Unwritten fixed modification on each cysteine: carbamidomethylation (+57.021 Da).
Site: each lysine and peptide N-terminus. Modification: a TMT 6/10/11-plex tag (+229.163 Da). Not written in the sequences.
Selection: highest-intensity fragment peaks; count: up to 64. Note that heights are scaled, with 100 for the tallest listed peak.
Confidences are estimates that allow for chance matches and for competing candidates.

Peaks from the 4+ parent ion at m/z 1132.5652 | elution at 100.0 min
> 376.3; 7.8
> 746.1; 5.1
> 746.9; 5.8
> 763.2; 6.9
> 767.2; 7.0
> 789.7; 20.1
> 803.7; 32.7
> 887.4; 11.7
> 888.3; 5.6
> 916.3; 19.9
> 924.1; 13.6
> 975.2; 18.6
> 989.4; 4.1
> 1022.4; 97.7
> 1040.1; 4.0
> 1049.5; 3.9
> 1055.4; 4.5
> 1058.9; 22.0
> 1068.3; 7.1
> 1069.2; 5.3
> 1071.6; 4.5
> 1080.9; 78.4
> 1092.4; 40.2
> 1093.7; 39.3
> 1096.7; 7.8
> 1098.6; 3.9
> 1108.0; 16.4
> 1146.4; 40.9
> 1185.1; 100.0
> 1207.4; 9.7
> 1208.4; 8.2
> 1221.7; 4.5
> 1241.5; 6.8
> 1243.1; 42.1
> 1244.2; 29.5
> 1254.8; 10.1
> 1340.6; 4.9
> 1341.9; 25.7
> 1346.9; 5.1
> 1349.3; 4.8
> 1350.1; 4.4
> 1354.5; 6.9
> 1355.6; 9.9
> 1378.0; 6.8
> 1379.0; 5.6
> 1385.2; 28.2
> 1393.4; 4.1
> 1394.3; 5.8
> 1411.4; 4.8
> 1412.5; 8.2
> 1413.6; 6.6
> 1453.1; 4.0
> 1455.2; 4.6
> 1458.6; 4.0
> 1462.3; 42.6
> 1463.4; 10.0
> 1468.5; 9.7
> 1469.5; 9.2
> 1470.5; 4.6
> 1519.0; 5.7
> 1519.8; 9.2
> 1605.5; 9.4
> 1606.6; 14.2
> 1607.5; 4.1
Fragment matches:
* 376.3 = y1
* 767.2 = y4
* 1092.4 = y7
* 1207.4 = y8
* 1354.5 = y9
* 924.1 = y14^2
* 1080.9 = y17^2
* 1243.1 = y20^2
* 1349.3 = y22^2
* 1055.4 = b7
* 1241.5 = b9
* 1340.6 = b10
* 1411.4 = b11
* 1468.5 = b12
* 1605.5 = b13
* 803.7 = b13^2
* 887.4 = b15^2
* 916.3 = b16^2
* 1022.4 = b18^2
* 1185.1 = b21^2
* 1208.4 = y8 13C
* 1469.5 = b12 13C
Candidate: LYYGLSEGEVAGHPAGPDPLDPTDLNGAHFDPEVYLDK
ID confidence: very strong, 99%
Theoretical neutral mass: 4526.2324 Da
Backbone bonds with an ion: 16 of 37
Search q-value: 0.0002
Neutral mass: 4526.232 Da
Order not shown by the fragments: L1-E7, G8-E9, P14-A15, P17-D18, P19-D21, P22-D24, L25-H29, P32-V34, Y35-D37

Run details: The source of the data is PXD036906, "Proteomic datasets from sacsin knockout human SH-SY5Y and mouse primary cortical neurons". The biological source of the sample is Mus musculus. Cleaved with trypsin. These are CID spectra. Expect fragment mass errors of up to 0.5 m/z.